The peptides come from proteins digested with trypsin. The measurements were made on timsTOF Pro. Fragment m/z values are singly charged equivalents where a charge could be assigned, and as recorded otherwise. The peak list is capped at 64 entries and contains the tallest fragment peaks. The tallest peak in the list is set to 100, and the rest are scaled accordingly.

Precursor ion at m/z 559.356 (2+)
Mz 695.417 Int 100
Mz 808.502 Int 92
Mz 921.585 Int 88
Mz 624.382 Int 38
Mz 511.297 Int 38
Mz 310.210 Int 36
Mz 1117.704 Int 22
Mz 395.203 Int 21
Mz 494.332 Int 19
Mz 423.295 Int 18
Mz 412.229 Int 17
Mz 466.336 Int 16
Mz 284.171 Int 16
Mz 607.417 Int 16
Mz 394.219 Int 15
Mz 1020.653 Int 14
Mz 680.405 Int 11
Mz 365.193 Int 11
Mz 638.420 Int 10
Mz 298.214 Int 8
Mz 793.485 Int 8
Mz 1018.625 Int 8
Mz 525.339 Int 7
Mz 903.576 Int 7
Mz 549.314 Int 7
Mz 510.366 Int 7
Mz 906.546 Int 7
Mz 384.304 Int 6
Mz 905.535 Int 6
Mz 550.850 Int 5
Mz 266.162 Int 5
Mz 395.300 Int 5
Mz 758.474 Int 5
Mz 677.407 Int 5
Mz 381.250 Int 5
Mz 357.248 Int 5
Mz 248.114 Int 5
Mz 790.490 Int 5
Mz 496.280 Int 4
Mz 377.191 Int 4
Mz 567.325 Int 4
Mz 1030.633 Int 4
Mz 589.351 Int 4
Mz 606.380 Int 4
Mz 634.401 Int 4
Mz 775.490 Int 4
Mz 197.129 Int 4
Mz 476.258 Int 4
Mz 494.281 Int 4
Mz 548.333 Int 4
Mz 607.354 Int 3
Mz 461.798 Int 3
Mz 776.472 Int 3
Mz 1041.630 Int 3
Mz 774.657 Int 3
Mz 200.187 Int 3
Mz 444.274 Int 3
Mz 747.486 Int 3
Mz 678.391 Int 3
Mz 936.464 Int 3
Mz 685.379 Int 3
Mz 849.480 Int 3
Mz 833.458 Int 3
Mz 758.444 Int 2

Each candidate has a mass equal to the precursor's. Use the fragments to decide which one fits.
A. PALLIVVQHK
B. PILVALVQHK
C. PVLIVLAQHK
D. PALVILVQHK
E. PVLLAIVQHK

E fits best. Counting the matched b and y ions gives 5 for A, 9 for B, 9 for C, 8 for D and 13 for E.

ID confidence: near certain, 99%
Peak labels:
695.417,y6
808.502,y7
921.585,y8
624.382,y5
511.297,y4
310.210,b3
1117.704,precursor
395.203,y3-NH3
494.332,b5
423.295,b4
412.229,y3
466.336,a5
284.171,y2
607.417,b6
394.219,y3-H2O
1020.653,y9
365.193,internal-VQH
298.214,internal-LLA
266.162,y2-H2O
395.300,a4
197.129,b2
607.354,y5-NH3
678.391,y6-NH3